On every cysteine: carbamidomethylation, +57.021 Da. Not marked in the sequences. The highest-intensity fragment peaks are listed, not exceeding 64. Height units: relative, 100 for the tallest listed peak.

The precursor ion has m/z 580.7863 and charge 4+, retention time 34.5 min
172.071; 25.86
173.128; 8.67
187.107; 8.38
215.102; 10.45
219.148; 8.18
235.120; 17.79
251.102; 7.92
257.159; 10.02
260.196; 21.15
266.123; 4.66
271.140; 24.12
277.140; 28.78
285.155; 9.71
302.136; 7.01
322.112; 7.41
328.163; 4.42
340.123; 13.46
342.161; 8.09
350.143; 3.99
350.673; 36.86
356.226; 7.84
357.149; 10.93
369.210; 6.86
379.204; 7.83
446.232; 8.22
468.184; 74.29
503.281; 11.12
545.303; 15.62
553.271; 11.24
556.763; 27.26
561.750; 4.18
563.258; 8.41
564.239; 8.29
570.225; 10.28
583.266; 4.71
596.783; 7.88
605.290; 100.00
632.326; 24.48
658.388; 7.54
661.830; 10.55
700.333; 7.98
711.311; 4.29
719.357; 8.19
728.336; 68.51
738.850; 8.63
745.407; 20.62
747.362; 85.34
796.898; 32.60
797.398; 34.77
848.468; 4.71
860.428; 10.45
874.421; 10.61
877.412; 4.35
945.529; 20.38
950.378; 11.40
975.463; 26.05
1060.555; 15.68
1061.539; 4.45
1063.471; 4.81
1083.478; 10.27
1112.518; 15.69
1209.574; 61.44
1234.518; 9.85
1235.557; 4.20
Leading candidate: DSHQLFVGNLPHDIDENELK - firm
Mass error: +1.3 ppm; Matched intensity: 59%; Bonds covered: 11 of 19; Protein: Ras GTPase-activating protein-binding protein 2 (G3BP2, Q9UN86); Taxon: Homo sapiens; Order taken from the database: D1-H3, L5-F6, V7-N9, I14-D15, N17-E18, L19-K20
Peak identities:
172.071; 25.86 [internal GN]
173.128; 8.67 [?]
187.107; 8.38 [?]
215.102; 10.45 [?]
219.148; 8.18 [?]
235.120; 17.79 [internal PH]
251.102; 7.92 [?]
257.159; 10.02 [?]
260.196; 21.15 [y2]
266.123; 4.66 [internal HQ]
271.140; 24.12 [internal VGN]
277.140; 28.78 [?]
285.155; 9.71 [internal GNL]
302.136; 7.01 [?]
322.112; 7.41 [b3-H2O]
328.163; 4.42 [?]
340.123; 13.46 [b3]
342.161; 8.09 [?]
350.143; 3.99 [internal PHD]
350.673; 36.86 [?]
356.226; 7.84 [?]
357.149; 10.93 [?]
369.210; 6.86 [?]
379.204; 7.83 [?]
446.232; 8.22 [?]
468.184; 74.29 [b4]
503.281; 11.12 [y4]
545.303; 15.62 [?]
553.271; 11.24 [?]
556.763; 27.26 [y9++]
561.750; 4.18 [?]
563.258; 8.41 [b5-H2O]
564.239; 8.29 [b5-NH3]
570.225; 10.28 [?]
583.266; 4.71 [?]
596.783; 7.88 [y10-NH3++]
605.290; 100.00 [y10++]
632.326; 24.48 [y5]
658.388; 7.54 [?]
661.830; 10.55 [y11++]
700.333; 7.98 [?]
711.311; 4.29 [b6-NH3]
719.357; 8.19 [?]
728.336; 68.51 [b6]
738.850; 8.63 [y13-NH3++]
745.407; 20.62 [?]
747.362; 85.34 [?]
796.898; 32.60 [y14++]
797.398; 34.77 [y14++ 13C]
848.468; 4.71 [?]
860.428; 10.45 [y7]
874.421; 10.61 [?]
877.412; 4.35 [?]
945.529; 20.38 [?]
950.378; 11.40 [?]
975.463; 26.05 [y8]
1060.555; 15.68 [?]
1061.539; 4.45 [?]
1063.471; 4.81 [?]
1083.478; 10.27 [?]
1112.518; 15.69 [y9]
1209.574; 61.44 [y10]
1234.518; 9.85 [?]
1235.557; 4.20 [?]

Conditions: The sample comes from Homo sapiens. Sample conditions: run type: fraction series; strain: Hep3B; material: cells; health: hepatocellular carcinoma; method: Q Exactive, data-dependent LC-MS/MS; fraction: fraction 2. Frag. method: HCD.